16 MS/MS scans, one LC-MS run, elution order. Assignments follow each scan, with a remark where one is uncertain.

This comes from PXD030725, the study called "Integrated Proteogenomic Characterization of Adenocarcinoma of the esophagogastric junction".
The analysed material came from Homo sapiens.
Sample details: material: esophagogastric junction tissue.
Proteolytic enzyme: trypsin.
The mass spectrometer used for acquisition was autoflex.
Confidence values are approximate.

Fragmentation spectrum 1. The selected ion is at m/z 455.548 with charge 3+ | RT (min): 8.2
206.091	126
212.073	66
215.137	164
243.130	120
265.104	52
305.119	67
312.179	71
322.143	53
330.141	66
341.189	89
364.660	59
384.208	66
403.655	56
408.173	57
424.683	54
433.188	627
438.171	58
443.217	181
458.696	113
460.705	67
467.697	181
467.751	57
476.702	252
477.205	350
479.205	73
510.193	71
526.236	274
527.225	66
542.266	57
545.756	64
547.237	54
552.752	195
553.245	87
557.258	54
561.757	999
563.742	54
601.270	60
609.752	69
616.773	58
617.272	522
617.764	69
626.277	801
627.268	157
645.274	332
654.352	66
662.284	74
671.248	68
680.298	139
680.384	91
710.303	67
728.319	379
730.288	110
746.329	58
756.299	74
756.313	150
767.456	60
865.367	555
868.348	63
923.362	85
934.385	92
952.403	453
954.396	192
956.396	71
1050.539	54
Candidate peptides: {"LEAVSHT[Dehydrated]SDMHR": "leaning, 65%", "LEAVSHTSD[Dehydrated]MHR": "doubtful, 10%", "LEAVSHTS[Dehydrated]DMHR": "doubtful, 10%"}
Same sequence; the site is what is uncertain.
Ion assignments (best match):
215.137 a2
243.130 b2
312.179 y2
364.660 y6^2
433.188 y7^2
443.217 y3
467.697 y8-18^2
476.702 y8^2
526.236 y9^2
552.752 y10-18^2
553.245 y10-17^2
561.757 y10^2
617.272 y11-18^2
617.764 y11-17^2
626.277 y11^2
627.268 y5-18
645.274 y5
710.303 y6-18
728.319 y6
865.367 y7
934.385 y8-18
952.403 y8

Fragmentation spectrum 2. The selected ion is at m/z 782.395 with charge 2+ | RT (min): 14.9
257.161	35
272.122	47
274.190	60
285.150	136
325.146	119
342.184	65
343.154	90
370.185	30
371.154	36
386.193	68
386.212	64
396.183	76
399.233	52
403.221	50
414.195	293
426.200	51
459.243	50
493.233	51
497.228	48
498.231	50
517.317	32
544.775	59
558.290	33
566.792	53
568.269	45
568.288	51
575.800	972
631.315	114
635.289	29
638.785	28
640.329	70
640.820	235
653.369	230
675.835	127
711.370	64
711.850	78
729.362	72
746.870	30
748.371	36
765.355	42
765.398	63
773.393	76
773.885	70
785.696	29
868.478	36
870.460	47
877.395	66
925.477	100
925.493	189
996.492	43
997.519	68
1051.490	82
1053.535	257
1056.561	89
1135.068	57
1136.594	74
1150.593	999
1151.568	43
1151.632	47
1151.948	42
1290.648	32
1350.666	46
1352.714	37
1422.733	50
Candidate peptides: {"AAAAEPGAGSQHLEVR": "confident, 99%"}
Ion assignments:
257.161 y2-17
272.122 internal AAE
274.190 y2
285.150 b4
386.193 y3-17
396.183 b5-18
403.221 y3
414.195 b5
493.233 b6-18
498.231 internal PGAGSQ
566.792 y11-18^2
568.269 b7
575.800 y11^2
631.315 y12-18^2
640.329 y12^2
653.369 y5
675.835 y13^2
711.370 y14^2
746.870 y15^2
765.355 b10-18
773.393 precursor-18^2
773.885 precursor-17^2
925.477 y8
1053.535 y10
1150.593 y11
1350.666 y13

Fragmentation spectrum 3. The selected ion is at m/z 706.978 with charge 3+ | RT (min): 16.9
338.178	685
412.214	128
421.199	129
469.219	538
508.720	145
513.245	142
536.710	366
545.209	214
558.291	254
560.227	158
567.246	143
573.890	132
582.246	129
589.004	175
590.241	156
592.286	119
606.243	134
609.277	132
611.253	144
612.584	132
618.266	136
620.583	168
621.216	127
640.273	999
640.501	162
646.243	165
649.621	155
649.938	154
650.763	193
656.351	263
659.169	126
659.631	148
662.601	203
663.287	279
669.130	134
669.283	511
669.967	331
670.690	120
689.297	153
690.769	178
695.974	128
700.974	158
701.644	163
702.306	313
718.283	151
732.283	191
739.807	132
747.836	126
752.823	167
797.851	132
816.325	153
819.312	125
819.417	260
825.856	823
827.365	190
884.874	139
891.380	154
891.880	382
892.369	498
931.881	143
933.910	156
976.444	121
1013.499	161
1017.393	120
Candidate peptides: {"ISHMGTSTMC[Carbamidomethyl]GHYVC[Carbamidomethyl]HIK": "leaning, 65%"}
Ion assignments:
338.178 b3
469.219 b4
560.227 internal HYVC[Carbamidomethyl]
582.246 b11^2
609.277 b6-18
640.273 y16^3
650.763 b12^2
656.351 y5
669.283 y17^3
700.974 precursor-18^3
732.283 b13^2
819.417 y6
825.856 y14^2
891.380 y15^2
1013.499 y8

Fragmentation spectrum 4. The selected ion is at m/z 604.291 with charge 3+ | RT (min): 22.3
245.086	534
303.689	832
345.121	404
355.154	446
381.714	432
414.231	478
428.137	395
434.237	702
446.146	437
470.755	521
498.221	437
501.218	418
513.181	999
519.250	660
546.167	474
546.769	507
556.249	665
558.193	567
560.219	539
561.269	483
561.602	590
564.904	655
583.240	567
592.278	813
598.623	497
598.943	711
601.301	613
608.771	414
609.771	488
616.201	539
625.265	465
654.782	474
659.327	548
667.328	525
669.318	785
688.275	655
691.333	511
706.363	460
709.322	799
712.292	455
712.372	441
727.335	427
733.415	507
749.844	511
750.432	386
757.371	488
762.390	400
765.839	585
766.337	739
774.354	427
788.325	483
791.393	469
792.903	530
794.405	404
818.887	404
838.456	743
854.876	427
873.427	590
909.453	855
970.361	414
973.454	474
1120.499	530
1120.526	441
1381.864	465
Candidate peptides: unidentified

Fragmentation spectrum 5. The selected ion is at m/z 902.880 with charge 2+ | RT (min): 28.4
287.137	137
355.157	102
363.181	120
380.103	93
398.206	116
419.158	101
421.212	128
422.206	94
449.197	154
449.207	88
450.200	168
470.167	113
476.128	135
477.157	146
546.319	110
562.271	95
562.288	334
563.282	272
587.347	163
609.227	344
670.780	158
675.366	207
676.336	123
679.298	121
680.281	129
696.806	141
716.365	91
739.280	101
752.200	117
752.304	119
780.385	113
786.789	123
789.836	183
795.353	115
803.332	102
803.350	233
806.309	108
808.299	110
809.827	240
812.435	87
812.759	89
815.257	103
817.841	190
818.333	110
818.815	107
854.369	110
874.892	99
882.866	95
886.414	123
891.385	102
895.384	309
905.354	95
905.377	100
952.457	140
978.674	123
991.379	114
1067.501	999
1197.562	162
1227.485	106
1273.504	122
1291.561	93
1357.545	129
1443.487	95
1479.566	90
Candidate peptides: {"VADYC[Carbamidomethyl]EN[Deamidated]NYIQATDK": "fairly confident, 90%", "VADYC[Carbamidomethyl]ENN[Deamidated]YIQATDK": "doubtful, 10%"}
Same sequence; the site is what is uncertain.
Ion assignments (best match):
363.181 y3
449.207 b4
562.288 y5
609.227 b5
675.366 y6
817.841 y13^2
952.457 y8
1067.501 y9

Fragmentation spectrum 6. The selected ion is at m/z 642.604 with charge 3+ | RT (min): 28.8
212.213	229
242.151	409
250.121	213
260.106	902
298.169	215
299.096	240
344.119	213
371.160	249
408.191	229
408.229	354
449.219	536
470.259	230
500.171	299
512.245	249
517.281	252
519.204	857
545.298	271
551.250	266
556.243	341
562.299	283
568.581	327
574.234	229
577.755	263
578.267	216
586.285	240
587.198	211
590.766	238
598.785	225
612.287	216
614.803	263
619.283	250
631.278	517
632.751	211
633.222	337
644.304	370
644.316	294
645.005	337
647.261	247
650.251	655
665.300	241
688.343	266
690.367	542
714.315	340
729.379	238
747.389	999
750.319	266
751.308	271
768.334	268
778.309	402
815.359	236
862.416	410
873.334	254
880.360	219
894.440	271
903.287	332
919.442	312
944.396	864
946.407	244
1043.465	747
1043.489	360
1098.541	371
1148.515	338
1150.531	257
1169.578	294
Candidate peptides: {"MQMQMQGGDGDGGALGHHV": "confident, 99%"}
Ion assignments:
242.151 internal GAL
260.106 b2
449.219 y4
519.204 b4
556.243 y17^3
562.299 y5
633.222 b5-17
650.251 b5
690.367 y7
747.389 y8
768.334 y16^2
778.309 b6
862.416 y9
919.442 y10
1148.515 y13

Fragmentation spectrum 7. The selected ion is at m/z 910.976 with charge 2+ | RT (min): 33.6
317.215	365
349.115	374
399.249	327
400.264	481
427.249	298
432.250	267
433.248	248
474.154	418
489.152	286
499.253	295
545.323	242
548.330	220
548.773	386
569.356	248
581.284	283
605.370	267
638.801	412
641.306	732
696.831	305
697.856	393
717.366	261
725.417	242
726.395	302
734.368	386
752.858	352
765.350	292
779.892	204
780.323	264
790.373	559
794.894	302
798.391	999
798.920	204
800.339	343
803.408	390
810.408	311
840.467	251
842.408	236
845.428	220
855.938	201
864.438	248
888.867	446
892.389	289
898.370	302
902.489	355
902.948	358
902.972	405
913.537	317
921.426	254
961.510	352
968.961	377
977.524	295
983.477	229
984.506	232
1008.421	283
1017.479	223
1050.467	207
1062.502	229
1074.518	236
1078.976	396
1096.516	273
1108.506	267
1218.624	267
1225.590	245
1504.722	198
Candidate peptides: {"IIAEIGQNHQGDLDVAK": "confident, 99%"}
Ion assignments:
317.215 y3
427.249 b4
432.250 y4
545.323 y5
548.773 y10^2
638.801 b12^2
641.306 y12^2
697.856 y13^2
717.366 y7
725.417 b7
752.858 b14^2
845.428 y8
1096.516 y10
1504.722 b14

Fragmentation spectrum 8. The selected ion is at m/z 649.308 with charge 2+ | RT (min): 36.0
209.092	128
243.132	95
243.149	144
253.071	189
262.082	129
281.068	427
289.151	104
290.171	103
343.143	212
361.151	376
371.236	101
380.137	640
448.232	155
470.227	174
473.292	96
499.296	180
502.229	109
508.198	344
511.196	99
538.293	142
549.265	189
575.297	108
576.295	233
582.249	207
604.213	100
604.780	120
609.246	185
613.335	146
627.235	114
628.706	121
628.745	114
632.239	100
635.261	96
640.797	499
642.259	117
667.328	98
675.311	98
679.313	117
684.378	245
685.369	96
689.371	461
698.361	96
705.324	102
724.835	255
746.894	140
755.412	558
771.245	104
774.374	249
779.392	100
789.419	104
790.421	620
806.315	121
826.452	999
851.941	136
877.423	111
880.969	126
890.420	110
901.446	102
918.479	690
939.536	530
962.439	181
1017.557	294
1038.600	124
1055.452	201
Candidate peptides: {"C[Pyro-carbamidomethyl]HVQTIQLC[Carbamidomethyl]R": "leaning, 75%"}
Ion assignments:
253.071 a2
281.068 b2
380.137 b3
448.232 y3
508.198 b4
576.295 y4
609.246 b5
640.797 precursor-17^2
689.371 y5
790.421 y6
901.446 y7-17
918.479 y7
1017.557 y8

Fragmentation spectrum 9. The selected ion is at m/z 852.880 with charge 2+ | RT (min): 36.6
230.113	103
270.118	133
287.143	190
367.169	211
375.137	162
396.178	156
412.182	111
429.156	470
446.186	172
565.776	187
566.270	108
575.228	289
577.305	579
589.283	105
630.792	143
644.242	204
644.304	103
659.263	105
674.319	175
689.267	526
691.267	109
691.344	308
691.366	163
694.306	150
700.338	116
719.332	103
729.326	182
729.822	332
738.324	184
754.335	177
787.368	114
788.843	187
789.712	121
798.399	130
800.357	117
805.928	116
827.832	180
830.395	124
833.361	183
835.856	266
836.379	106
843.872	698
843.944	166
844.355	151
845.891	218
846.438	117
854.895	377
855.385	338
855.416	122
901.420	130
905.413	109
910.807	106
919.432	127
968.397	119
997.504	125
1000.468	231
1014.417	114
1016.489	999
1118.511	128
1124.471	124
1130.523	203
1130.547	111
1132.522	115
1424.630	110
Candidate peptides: {"QWMENPNNNPIHPN": "confident, 99%"}
Ion assignments:
230.113 y2
287.143 a2
367.169 y3
429.156 b3-17
446.186 b3
565.776 y10^2
575.228 b4
577.305 y5
674.319 y6-17
689.267 b5
691.344 y6
729.326 b12-18^2
729.822 b12-17^2
738.324 b12^2
788.843 y13^2
843.872 precursor-18^2
844.355 precursor-17^2
919.432 y8
1014.417 b8
1016.489 y9
1130.523 y10

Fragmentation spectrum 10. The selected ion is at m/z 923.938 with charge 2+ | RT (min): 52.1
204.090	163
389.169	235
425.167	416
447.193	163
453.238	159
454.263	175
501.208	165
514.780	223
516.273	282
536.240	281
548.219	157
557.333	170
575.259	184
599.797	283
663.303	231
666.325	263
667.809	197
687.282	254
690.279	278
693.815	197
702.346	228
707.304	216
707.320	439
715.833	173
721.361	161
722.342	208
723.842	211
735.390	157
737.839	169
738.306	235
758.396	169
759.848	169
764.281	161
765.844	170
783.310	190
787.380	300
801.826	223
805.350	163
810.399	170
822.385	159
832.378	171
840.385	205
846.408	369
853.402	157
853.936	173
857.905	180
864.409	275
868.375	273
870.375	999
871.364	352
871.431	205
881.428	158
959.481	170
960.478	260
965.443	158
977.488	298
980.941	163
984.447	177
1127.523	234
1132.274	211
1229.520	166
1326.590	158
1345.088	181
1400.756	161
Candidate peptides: {"IIM[Oxidation]TSSASGIYGNFGQAN": "fairly confident, 85%"}
Ion assignments:
389.169 y4
447.193 internal NFGQ
536.240 y5
690.279 y7-17
702.346 b7-18
707.304 y7
846.408 b9-18
864.409 b9
870.375 y8
959.481 b10-18
977.488 b10
1127.523 y11

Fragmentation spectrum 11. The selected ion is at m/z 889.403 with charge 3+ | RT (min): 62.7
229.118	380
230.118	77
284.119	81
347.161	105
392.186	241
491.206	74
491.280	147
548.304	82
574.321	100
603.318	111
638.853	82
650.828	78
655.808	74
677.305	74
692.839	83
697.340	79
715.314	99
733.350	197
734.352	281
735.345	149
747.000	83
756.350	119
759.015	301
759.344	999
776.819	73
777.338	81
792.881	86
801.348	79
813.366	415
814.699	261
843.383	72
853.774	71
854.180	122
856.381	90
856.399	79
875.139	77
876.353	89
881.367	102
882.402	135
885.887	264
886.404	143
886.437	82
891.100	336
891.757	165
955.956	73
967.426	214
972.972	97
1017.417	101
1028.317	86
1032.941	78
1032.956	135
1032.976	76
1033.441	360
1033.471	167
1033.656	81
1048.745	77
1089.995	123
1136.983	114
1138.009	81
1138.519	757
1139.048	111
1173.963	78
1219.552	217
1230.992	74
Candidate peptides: {"VEYPIMYSTDPEN[Ammonia-loss]GHIFNC[Carbamidomethyl]IQR": "doubtful, 15%", "VEYPIMYSTDPENGHIFN[Ammonia-loss]C[Carbamidomethyl]IQR": "doubtful, 15%", "VEYPIMYSTDPENGHIFNC[Carbamidomethyl]IQ[Ammonia-loss]R": "doubtful, 5%"}
Same sequence; the site is what is uncertain.
Ion assignments (best match):
229.118 b2
392.186 b3
677.305 y11-17^2
733.350 b6
734.352 y12^2
759.015 y19^3
813.366 y20^3
856.381 y21^3
885.887 y15^2
967.426 y16^2
1032.956 y17^2
1138.009 y19^2
1219.552 y20^2

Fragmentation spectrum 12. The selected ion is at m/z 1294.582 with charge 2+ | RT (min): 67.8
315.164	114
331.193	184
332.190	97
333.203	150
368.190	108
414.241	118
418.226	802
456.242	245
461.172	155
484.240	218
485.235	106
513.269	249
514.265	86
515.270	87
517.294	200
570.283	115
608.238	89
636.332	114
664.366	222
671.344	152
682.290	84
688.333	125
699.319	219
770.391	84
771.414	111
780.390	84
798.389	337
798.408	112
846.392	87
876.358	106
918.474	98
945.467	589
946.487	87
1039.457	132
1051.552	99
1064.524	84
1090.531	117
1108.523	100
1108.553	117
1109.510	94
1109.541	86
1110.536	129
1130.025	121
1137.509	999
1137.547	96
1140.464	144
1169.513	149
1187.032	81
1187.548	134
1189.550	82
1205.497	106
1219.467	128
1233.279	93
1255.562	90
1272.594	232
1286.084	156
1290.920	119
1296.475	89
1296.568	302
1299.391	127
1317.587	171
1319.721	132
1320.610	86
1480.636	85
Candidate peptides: {"SQVPTGEVFYYSC[Carbamidomethyl]EYNFVSPSK": "confident, 99%"}
Ion assignments:
315.164 b3
331.193 y3
418.226 y4
484.240 internal PTGEV
513.269 b5
517.294 y5
570.283 b6
664.366 y6
682.290 b7-17
699.319 b7
780.390 b8-18
798.408 b8
945.467 b9
1090.531 b10-18
1108.523 b10
1137.509 y19^2
1187.032 y20^2
1286.084 precursor-17^2
1317.587 y11
1480.636 y12

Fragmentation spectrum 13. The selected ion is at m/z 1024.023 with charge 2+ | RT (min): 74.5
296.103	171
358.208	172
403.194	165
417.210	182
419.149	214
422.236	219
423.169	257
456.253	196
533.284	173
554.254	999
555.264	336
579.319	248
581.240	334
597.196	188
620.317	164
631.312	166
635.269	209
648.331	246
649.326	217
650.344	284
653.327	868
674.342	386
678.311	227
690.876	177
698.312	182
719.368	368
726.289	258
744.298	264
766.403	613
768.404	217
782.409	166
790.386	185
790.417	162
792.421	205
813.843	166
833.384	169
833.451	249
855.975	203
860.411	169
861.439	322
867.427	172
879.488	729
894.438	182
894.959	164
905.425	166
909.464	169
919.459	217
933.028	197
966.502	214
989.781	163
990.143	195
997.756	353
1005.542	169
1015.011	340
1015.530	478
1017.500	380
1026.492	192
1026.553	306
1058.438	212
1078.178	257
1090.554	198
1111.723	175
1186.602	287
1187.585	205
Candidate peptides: {"PATENFLYHLAAAEQMLK": "doubtful, 30%"}
Ion assignments:
620.317 b11-18^2
631.312 y5-17
648.331 y5
719.368 y6
790.417 y7
861.439 y8
894.438 b16^2
966.502 y17-18^2
1015.011 precursor-18^2
1186.602 b10

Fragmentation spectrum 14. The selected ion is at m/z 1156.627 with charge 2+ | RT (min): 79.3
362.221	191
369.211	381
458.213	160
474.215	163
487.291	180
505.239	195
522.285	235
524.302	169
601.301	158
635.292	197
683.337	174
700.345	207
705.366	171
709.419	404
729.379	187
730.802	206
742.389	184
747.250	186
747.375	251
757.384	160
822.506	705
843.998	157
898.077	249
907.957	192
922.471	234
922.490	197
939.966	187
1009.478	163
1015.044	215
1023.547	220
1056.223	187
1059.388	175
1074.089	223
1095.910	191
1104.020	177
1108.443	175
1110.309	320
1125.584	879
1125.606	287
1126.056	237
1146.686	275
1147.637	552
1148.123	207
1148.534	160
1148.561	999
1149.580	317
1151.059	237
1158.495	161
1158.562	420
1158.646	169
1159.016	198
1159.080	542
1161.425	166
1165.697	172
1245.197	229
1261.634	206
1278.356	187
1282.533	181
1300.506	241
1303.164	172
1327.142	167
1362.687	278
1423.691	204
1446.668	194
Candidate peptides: {"VPATLQVLQTLPEEN[Deamidated]YQVLR": "tentative, 45%", "VPATLQVLQTLPEENYQ[Deamidated]VLR": "doubtful, 15%"}
Same sequence; the site is what is uncertain.
Ion assignments (best match):
369.211 b4
709.419 b7
822.506 b8
922.471 y7
1146.686 b11-18
1147.637 precursor-18^2
1148.123 precursor-17^2
1148.561 y9
1261.634 y10
1362.687 y11

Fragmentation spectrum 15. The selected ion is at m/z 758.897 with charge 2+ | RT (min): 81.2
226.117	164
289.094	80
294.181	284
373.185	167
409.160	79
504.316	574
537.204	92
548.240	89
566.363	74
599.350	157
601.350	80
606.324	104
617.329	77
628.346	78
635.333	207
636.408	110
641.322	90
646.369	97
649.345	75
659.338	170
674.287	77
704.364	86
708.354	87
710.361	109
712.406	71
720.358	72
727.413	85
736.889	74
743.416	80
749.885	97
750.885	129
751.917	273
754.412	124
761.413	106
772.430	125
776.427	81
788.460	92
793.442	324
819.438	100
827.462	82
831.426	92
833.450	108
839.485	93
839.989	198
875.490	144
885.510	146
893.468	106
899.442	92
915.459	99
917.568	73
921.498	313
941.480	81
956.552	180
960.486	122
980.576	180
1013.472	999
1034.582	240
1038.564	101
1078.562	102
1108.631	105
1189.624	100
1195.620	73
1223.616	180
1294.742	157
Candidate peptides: {"TFC[Carbamidomethyl]QLILDPIFK with a sodium ion in place of a proton (+21.982 Da) (unlocalised)": "fairly confident, 90%"}
Ion assignments:
294.181 y2
409.160 b3
504.316 y4
537.204 b4
641.322 y5
749.885 precursor-18^2
754.412 y6
980.576 y8
1013.472 b8
1108.631 y9
1195.620 a10
1223.616 b10

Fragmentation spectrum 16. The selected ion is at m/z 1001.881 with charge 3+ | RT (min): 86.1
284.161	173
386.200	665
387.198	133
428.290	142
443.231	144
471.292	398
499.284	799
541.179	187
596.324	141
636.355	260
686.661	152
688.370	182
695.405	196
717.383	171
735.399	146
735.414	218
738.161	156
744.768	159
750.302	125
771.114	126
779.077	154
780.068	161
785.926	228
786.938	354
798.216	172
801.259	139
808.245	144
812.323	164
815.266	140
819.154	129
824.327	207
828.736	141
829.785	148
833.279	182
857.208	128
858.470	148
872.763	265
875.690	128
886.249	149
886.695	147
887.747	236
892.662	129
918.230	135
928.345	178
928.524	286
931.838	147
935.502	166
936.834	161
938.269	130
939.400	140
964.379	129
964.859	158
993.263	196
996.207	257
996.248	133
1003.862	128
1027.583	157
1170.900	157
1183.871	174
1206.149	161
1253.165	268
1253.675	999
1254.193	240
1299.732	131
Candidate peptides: {"ISQGIPVYLFSDITPTPFVPFTVSHLK": "fairly confident, 90%"}
Ion assignments:
386.200 b4
471.292 a5
499.284 b5
636.355 y11^2
695.405 b7
735.414 y13^2
785.926 y14^2
858.470 b8
928.524 y8
996.207 precursor-17^3
1027.583 y9
1253.165 y22^2
1253.675 y11-18